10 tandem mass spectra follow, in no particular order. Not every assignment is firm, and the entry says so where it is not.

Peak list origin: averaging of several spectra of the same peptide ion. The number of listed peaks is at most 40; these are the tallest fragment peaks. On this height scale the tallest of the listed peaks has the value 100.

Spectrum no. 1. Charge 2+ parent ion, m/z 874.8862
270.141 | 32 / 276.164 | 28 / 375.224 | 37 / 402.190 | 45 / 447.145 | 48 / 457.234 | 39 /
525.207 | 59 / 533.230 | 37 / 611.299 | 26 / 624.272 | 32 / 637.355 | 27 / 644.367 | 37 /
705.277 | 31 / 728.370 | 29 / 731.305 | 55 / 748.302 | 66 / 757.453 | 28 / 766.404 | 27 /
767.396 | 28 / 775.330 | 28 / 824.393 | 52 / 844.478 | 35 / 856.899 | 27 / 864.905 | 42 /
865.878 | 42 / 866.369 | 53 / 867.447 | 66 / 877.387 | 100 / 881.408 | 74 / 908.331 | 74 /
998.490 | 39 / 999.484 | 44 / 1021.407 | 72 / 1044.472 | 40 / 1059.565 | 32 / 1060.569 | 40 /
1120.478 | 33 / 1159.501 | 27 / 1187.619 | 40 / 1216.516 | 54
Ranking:
1) STVNMGDYGSIVSC[Carbamidomethyl]MK (prob. 99%)
Formula: C71H117N19O26S3 | Share of listed intensity explained: 41% | Bonds covered: 9 of 15
Peaks accounted for:
270.141 | 32 "b3-H2O" / 276.164 | 28 "unknown" / 375.224 | 37 "unknown" / 402.190 | 45 "b4" / 447.145 | 48 "unknown" / 457.234 | 39 "unknown" /
525.207 | 59 "y4" / 533.230 | 37 "b5" / 611.299 | 26 "unknown" / 624.272 | 32 "y5" / 637.355 | 27 "unknown" / 644.367 | 37 "unknown" /
705.277 | 31 "b7" / 728.370 | 29 "unknown" / 731.305 | 55 "y13++" / 748.302 | 66 "unknown" / 757.453 | 28 "unknown" / 766.404 | 27 "unknown" /
767.396 | 28 "unknown" / 775.330 | 28 "unknown" / 824.393 | 52 "y7" / 844.478 | 35 "unknown" / 856.899 | 27 "unknown" / 864.905 | 42 "unknown" /
865.878 | 42 "p-H2O++" / 866.369 | 53 "p-NH3++" / 867.447 | 66 "unknown" / 877.387 | 100 "unknown" / 881.408 | 74 "y8" / 908.331 | 74 "b9-NH3" /
998.490 | 39 "unknown" / 999.484 | 44 "unknown" / 1021.407 | 72 "unknown" / 1044.472 | 40 "y9" / 1059.565 | 32 "unknown" / 1060.569 | 40 "unknown" /
1120.478 | 33 "unknown" / 1159.501 | 27 "y10" / 1187.619 | 40 "unknown" / 1216.516 | 54 "y11"

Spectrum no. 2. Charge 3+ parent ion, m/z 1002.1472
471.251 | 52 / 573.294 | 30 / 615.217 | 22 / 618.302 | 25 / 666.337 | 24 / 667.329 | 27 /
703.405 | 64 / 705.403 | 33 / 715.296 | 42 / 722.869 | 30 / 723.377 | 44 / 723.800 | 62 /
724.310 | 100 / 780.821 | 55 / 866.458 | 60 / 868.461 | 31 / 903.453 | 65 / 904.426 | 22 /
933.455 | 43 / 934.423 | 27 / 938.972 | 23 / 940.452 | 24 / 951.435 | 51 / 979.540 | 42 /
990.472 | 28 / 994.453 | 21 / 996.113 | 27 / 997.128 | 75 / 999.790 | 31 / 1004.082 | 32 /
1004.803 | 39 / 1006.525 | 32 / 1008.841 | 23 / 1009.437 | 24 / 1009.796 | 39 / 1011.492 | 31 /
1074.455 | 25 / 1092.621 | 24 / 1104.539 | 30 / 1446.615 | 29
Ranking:
1) SVNGLLGYEGLEVINPDGGTDDAEEEALK (prob. 90%)
Formula: C128H202N32O51 | Share of listed intensity explained: 34% | Bonds covered: 7 of 28
Peaks accounted for:
471.251 | 52 "b5" / 573.294 | 30 "unknown" / 615.217 | 22 "unknown" / 618.302 | 25 "unknown" / 666.337 | 24 "unknown" / 667.329 | 27 "unknown" /
703.405 | 64 "unknown" / 705.403 | 33 "unknown" / 715.296 | 42 "y14-NH3++" / 722.869 | 30 "unknown" / 723.377 | 44 "unknown" / 723.800 | 62 "y14++" /
724.310 | 100 "y14++ iso1" / 780.821 | 55 "y15++" / 866.458 | 60 "unknown" / 868.461 | 31 "unknown" / 903.453 | 65 "unknown" / 904.426 | 22 "y8" /
933.455 | 43 "b9" / 934.423 | 27 "unknown" / 938.972 | 23 "unknown" / 940.452 | 24 "unknown" / 951.435 | 51 "y18++" / 979.540 | 42 "unknown" /
990.472 | 28 "b10" / 994.453 | 21 "unknown" / 996.113 | 27 "p-H2O+++" / 997.128 | 75 "unknown" / 999.790 | 31 "unknown" / 1004.082 | 32 "unknown" /
1004.803 | 39 "unknown" / 1006.525 | 32 "unknown" / 1008.841 | 23 "unknown" / 1009.437 | 24 "unknown" / 1009.796 | 39 "unknown" / 1011.492 | 31 "unknown" /
1074.455 | 25 "unknown" / 1092.621 | 24 "unknown" / 1104.539 | 30 "unknown" / 1446.615 | 29 "y14"

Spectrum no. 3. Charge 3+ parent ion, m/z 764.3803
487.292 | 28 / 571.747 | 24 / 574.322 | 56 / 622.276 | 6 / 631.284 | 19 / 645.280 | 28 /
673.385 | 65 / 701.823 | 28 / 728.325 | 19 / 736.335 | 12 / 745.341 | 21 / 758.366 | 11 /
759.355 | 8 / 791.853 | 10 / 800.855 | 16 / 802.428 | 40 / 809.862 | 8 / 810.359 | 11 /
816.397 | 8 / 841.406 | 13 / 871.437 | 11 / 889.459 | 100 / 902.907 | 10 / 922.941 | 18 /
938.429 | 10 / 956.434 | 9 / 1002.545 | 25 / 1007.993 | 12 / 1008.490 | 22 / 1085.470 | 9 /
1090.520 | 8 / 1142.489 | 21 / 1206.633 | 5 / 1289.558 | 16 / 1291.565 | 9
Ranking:
1) REQEGQLDEGFLSEVSAQLR (prob. 99%)
Formula: C96H155N29O36 | Share of listed intensity explained: 81% | Bonds covered: 12 of 19
Peaks accounted for:
487.292 | 28 "y4" / 571.747 | 24 "b10++" / 574.322 | 56 "y5" / 622.276 | 6 "unknown" / 631.284 | 19 "unknown" / 645.280 | 28 "b11++" /
673.385 | 65 "y6" / 701.823 | 28 "b12++" / 728.325 | 19 "b6" / 736.335 | 12 "b13-H2O++" / 745.341 | 21 "b13++" / 758.366 | 11 "p-H2O+++" /
759.355 | 8 "unknown" / 791.853 | 10 "unknown" / 800.855 | 16 "b14-H2O++" / 802.428 | 40 "y7" / 809.862 | 8 "b14++" / 810.359 | 11 "b14++ iso1" /
816.397 | 8 "unknown" / 841.406 | 13 "b7" / 871.437 | 11 "unknown" / 889.459 | 100 "y8" / 902.907 | 10 "b16++" / 922.941 | 18 "unknown" /
938.429 | 10 "b17++" / 956.434 | 9 "b8" / 1002.545 | 25 "y9" / 1007.993 | 12 "unknown" / 1008.490 | 22 "unknown" / 1085.470 | 9 "b9" /
1090.520 | 8 "unknown" / 1142.489 | 21 "b10" / 1206.633 | 5 "y11" / 1289.558 | 16 "b11" / 1291.565 | 9 "unknown"

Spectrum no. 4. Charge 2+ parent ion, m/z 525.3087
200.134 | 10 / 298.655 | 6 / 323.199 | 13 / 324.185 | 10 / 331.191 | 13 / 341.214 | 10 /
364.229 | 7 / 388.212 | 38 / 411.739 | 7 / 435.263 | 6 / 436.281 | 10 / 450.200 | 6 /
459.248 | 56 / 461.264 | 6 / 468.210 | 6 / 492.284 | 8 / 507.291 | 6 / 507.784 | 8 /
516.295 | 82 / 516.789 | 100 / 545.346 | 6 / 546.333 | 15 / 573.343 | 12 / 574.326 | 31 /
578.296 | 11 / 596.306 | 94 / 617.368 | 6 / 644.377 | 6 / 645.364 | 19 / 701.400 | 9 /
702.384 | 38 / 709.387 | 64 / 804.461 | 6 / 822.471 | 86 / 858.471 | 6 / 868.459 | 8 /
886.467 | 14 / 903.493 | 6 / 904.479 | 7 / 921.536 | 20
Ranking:
1) QVLLHAGPSK (prob. 99%)
Formula: C47H80N14O13 | Share of listed intensity explained: 90% | Bonds covered: 8 of 9
Peaks accounted for:
200.134 | 10 "a2" / 298.655 | 6 "y6++" / 323.199 | 13 "b3-H2O" / 324.185 | 10 "b3-NH3" / 331.191 | 13 "y3" / 341.214 | 10 "b3" /
364.229 | 7 "LLH internal" / 388.212 | 38 "y4" / 411.739 | 7 "y8++" / 435.263 | 6 "LLHA internal" / 436.281 | 10 "b4-H2O" / 450.200 | 6 "unknown" /
459.248 | 56 "y5" / 461.264 | 6 "unknown" / 468.210 | 6 "unknown" / 492.284 | 8 "unknown" / 507.291 | 6 "unknown" / 507.784 | 8 "unknown" /
516.295 | 82 "p-H2O++" / 516.789 | 100 "p-NH3++" / 545.346 | 6 "unknown" / 546.333 | 15 "unknown" / 573.343 | 12 "b5-H2O" / 574.326 | 31 "b5-NH3" /
578.296 | 11 "y6-H2O" / 596.306 | 94 "y6" / 617.368 | 6 "unknown" / 644.377 | 6 "b6-H2O" / 645.364 | 19 "b6-NH3" / 701.400 | 9 "b7-H2O" /
702.384 | 38 "b7-NH3" / 709.387 | 64 "y7" / 804.461 | 6 "y8-H2O" / 822.471 | 86 "y8" / 858.471 | 6 "unknown" / 868.459 | 8 "unknown" /
886.467 | 14 "b9-NH3" / 903.493 | 6 "b9" / 904.479 | 7 "unknown" / 921.536 | 20 "y9"

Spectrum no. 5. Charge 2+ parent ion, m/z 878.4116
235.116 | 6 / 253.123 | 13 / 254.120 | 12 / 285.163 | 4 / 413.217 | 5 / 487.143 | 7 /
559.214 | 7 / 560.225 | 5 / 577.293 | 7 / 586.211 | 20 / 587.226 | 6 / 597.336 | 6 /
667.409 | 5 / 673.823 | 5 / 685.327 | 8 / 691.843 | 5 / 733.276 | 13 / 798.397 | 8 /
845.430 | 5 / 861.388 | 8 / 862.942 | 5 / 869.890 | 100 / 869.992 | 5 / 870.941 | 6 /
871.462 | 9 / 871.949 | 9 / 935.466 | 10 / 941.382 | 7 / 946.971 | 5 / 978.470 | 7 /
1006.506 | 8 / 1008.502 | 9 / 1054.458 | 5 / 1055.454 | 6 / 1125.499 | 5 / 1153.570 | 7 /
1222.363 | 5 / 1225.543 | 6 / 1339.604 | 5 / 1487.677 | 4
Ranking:
1) QMDEVFAHLAVDFPH (prob. 90%)
Formula: C80H114N20O23S | Share of listed intensity explained: 62% | Bonds covered: 6 of 14
Peaks accounted for:
235.116 | 6 "y2-H2O" / 253.123 | 13 "y2" / 254.120 | 12 "unknown" / 285.163 | 4 "unknown" / 413.217 | 5 "unknown" / 487.143 | 7 "b4-NH3" /
559.214 | 7 "unknown" / 560.225 | 5 "unknown" / 577.293 | 7 "y10++" / 586.211 | 20 "b5-NH3" / 587.226 | 6 "unknown" / 597.336 | 6 "unknown" /
667.409 | 5 "unknown" / 673.823 | 5 "unknown" / 685.327 | 8 "y6" / 691.843 | 5 "unknown" / 733.276 | 13 "b6-NH3" / 798.397 | 8 "y7" /
845.430 | 5 "unknown" / 861.388 | 8 "unknown" / 862.942 | 5 "unknown" / 869.890 | 100 "p-NH3++" / 869.992 | 5 "unknown" / 870.941 | 6 "unknown" /
871.462 | 9 "unknown" / 871.949 | 9 "unknown" / 935.466 | 10 "y8" / 941.382 | 7 "b8-NH3" / 946.971 | 5 "unknown" / 978.470 | 7 "unknown" /
1006.506 | 8 "y9" / 1008.502 | 9 "unknown" / 1054.458 | 5 "b9-NH3" / 1055.454 | 6 "b9-NH3 iso1" / 1125.499 | 5 "b10-NH3" / 1153.570 | 7 "y10" /
1222.363 | 5 "unknown" / 1225.543 | 6 "unknown" / 1339.604 | 5 "b12-NH3" / 1487.677 | 4 "unknown"

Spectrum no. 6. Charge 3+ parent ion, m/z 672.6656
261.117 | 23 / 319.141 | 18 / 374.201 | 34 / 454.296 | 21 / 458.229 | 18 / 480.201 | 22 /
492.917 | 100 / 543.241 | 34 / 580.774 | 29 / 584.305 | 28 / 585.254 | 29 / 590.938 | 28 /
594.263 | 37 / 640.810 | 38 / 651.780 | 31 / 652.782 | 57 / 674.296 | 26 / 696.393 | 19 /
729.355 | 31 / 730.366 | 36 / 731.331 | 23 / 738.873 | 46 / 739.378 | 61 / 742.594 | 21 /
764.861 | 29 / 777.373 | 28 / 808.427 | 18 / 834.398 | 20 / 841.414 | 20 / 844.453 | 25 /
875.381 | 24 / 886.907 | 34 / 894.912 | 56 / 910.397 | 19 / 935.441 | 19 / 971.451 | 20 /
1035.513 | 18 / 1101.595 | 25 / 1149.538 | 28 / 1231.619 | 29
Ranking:
1) QVPYLIDPNTGFQSGDHK (prob. 90%)
Formula: C90H134N24O29 | Share of listed intensity explained: 26% | Bonds covered: 6 of 17
Peaks accounted for:
261.117 | 23 "unknown" / 319.141 | 18 "unknown" / 374.201 | 34 "PYL internal" / 454.296 | 21 "unknown" / 458.229 | 18 "unknown" / 480.201 | 22 "y9-NH3++" /
492.917 | 100 "unknown" / 543.241 | 34 "y5" / 580.774 | 29 "unknown" / 584.305 | 28 "unknown" / 585.254 | 29 "y11-H2O++" / 590.938 | 28 "unknown" /
594.263 | 37 "y11++" / 640.810 | 38 "unknown" / 651.780 | 31 "y12++" / 652.782 | 57 "unknown" / 674.296 | 26 "unknown" / 696.393 | 19 "b6-H2O" /
729.355 | 31 "unknown" / 730.366 | 36 "unknown" / 731.331 | 23 "unknown" / 738.873 | 46 "unknown" / 739.378 | 61 "unknown" / 742.594 | 21 "unknown" /
764.861 | 29 "y14++" / 777.373 | 28 "unknown" / 808.427 | 18 "unknown" / 834.398 | 20 "unknown" / 841.414 | 20 "unknown" / 844.453 | 25 "unknown" /
875.381 | 24 "y8" / 886.907 | 34 "unknown" / 894.912 | 56 "y16++" / 910.397 | 19 "unknown" / 935.441 | 19 "unknown" / 971.451 | 20 "unknown" /
1035.513 | 18 "unknown" / 1101.595 | 25 "unknown" / 1149.538 | 28 "unknown" / 1231.619 | 29 "unknown"

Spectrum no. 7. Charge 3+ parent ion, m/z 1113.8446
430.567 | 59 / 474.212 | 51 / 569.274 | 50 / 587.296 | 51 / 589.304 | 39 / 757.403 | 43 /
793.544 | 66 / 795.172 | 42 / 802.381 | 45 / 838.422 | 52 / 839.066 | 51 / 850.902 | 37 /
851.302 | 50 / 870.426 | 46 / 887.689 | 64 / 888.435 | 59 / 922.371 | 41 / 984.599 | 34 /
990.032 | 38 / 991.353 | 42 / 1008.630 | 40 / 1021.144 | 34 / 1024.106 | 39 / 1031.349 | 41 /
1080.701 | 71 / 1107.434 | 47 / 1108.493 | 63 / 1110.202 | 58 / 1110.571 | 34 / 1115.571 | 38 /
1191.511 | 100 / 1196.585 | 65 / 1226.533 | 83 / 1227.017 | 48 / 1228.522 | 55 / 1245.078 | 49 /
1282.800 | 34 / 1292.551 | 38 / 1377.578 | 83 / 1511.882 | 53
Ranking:
1) SLADSLGLMADTFAHPLASGFTDVANAC[Carbamidomethyl]C[Carbamidomethyl]GGGR (prob. 60%)
Peaks accounted for:
430.567 | 59 "unknown" / 474.212 | 51 "b5" / 569.274 | 50 "b6-H2O" / 587.296 | 51 "b6" / 589.304 | 39 "unknown" / 757.403 | 43 "b8" /
793.544 | 66 "unknown" / 795.172 | 42 "unknown" / 802.381 | 45 "unknown" / 838.422 | 52 "unknown" / 839.066 | 51 "unknown" / 850.902 | 37 "unknown" /
851.302 | 50 "y8" / 870.426 | 46 "b9-H2O" / 887.689 | 64 "unknown" / 888.435 | 59 "b9" / 922.371 | 41 "y9" / 984.599 | 34 "unknown" /
990.032 | 38 "unknown" / 991.353 | 42 "unknown" / 1008.630 | 40 "unknown" / 1021.144 | 34 "unknown" / 1024.106 | 39 "unknown" / 1031.349 | 41 "unknown" /
1080.701 | 71 "unknown" / 1107.434 | 47 "unknown" / 1108.493 | 63 "unknown" / 1110.202 | 58 "unknown" / 1110.571 | 34 "unknown" / 1115.571 | 38 "unknown" /
1191.511 | 100 "unknown" / 1196.585 | 65 "unknown" / 1226.533 | 83 "y24++" / 1227.017 | 48 "y24++ iso1" / 1228.522 | 55 "unknown" / 1245.078 | 49 "b25++" /
1282.800 | 34 "unknown" / 1292.551 | 38 "unknown" / 1377.578 | 83 "unknown" / 1511.882 | 53 "unknown"

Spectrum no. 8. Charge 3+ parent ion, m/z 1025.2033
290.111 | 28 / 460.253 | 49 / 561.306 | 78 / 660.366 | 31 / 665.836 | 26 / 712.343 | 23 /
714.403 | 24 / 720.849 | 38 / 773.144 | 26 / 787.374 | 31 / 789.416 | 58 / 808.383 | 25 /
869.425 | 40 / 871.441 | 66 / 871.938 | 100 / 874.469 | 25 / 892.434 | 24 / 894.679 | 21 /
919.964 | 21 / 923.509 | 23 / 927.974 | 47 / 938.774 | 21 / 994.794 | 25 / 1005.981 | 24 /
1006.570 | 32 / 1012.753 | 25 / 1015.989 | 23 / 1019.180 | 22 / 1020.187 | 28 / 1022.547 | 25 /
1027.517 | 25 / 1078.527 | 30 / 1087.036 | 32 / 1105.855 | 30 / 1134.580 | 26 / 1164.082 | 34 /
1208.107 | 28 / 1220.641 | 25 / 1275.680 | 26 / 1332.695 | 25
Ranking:
1) SGYSVSGGLHGVGLSVVNALSETLEVTVWR (prob. 60%)
Peaks accounted for:
290.111 | 28 "b3-H2O" / 460.253 | 49 "y3" / 561.306 | 78 "y4" / 660.366 | 31 "y5" / 665.836 | 26 "unknown" / 712.343 | 23 "unknown" /
714.403 | 24 "unknown" / 720.849 | 38 "unknown" / 773.144 | 26 "unknown" / 787.374 | 31 "unknown" / 789.416 | 58 "y6" / 808.383 | 25 "b9" /
869.425 | 40 "unknown" / 871.441 | 66 "b19++" / 871.938 | 100 "b19++ iso1" / 874.469 | 25 "unknown" / 892.434 | 24 "unknown" / 894.679 | 21 "unknown" /
919.964 | 21 "unknown" / 923.509 | 23 "unknown" / 927.974 | 47 "b20++" / 938.774 | 21 "unknown" / 994.794 | 25 "unknown" / 1005.981 | 24 "unknown" /
1006.570 | 32 "unknown" / 1012.753 | 25 "unknown" / 1015.989 | 23 "unknown" / 1019.180 | 22 "p-H2O+++" / 1020.187 | 28 "unknown" / 1022.547 | 25 "unknown" /
1027.517 | 25 "b22-NH3++" / 1078.527 | 30 "unknown" / 1087.036 | 32 "unknown" / 1105.855 | 30 "unknown" / 1134.580 | 26 "b24-NH3++" / 1164.082 | 34 "unknown" /
1208.107 | 28 "unknown" / 1220.641 | 25 "unknown" / 1275.680 | 26 "unknown" / 1332.695 | 25 "y11"

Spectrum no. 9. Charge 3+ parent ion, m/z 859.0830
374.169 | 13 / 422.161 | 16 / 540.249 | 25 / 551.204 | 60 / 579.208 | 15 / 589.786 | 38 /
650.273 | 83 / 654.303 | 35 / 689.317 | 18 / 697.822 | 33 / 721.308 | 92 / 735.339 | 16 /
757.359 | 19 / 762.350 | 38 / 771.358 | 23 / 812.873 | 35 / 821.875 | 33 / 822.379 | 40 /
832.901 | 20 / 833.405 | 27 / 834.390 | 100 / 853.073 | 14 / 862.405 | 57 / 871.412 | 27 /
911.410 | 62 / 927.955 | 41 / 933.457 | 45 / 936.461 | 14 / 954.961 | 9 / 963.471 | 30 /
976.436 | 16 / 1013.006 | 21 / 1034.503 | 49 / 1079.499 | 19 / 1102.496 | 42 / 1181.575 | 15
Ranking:
1) RPSPEGTGEPAVESFTVLAVEC[Carbamidomethyl]DK (prob. 99%)
Formula: C110H175N29O40S | Share of listed intensity explained: 89% | Bonds covered: 12 of 23
Peaks accounted for:
374.169 | 13 "unknown" / 422.161 | 16 "y3" / 540.249 | 25 "b11++" / 551.204 | 60 "y4" / 579.208 | 15 "unknown" / 589.786 | 38 "b12++" /
650.273 | 83 "y5" / 654.303 | 35 "b13++" / 689.317 | 18 "b14-NH3++" / 697.822 | 33 "b14++" / 721.308 | 92 "y6" / 735.339 | 16 "unknown" /
757.359 | 19 "unknown" / 762.350 | 38 "b15-H2O++" / 771.358 | 23 "b15++" / 812.873 | 35 "b16-H2O++" / 821.875 | 33 "b16++" / 822.379 | 40 "b16++ iso1" /
832.901 | 20 "y15++" / 833.405 | 27 "y15++ iso1" / 834.390 | 100 "y7" / 853.073 | 14 "p-H2O+++" / 862.405 | 57 "b17-H2O++" / 871.412 | 27 "b17++" /
911.410 | 62 "b9" / 927.955 | 41 "b18++" / 933.457 | 45 "y8" / 936.461 | 14 "unknown" / 954.961 | 9 "b19-NH3++" / 963.471 | 30 "b19++" /
976.436 | 16 "unknown" / 1013.006 | 21 "b20++" / 1034.503 | 49 "y9" / 1079.499 | 19 "b11" / 1102.496 | 42 "unknown" / 1181.575 | 15 "y10"

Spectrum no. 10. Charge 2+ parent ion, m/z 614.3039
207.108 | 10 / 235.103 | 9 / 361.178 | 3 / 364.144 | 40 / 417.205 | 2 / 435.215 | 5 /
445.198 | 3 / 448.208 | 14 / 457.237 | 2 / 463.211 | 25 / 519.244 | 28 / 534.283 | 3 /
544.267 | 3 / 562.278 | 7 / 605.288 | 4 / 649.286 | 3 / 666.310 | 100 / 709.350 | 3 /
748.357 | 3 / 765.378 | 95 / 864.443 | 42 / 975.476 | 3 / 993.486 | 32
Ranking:
1) SFEVVFASADR (prob. 99%)
Formula: C55H82N14O18 | Share of listed intensity explained: 99% | Bonds covered: 7 of 10
Peaks accounted for:
207.108 | 10 "a2" / 235.103 | 9 "b2" / 361.178 | 3 "y3" / 364.144 | 40 "b3" / 417.205 | 2 "unknown" / 435.215 | 5 "a4" /
445.198 | 3 "b4-H2O" / 448.208 | 14 "y4" / 457.237 | 2 "unknown" / 463.211 | 25 "b4" / 519.244 | 28 "y5" / 534.283 | 3 "a5" /
544.267 | 3 "b5-H2O" / 562.278 | 7 "b5" / 605.288 | 4 "p-H2O++" / 649.286 | 3 "y6-NH3" / 666.310 | 100 "y6" / 709.350 | 3 "b6" /
748.357 | 3 "y7-NH3" / 765.378 | 95 "y7" / 864.443 | 42 "y8" / 975.476 | 3 "y9-H2O" / 993.486 | 32 "y9"

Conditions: The sample was sourced from Zea mays. Fragmented by CID.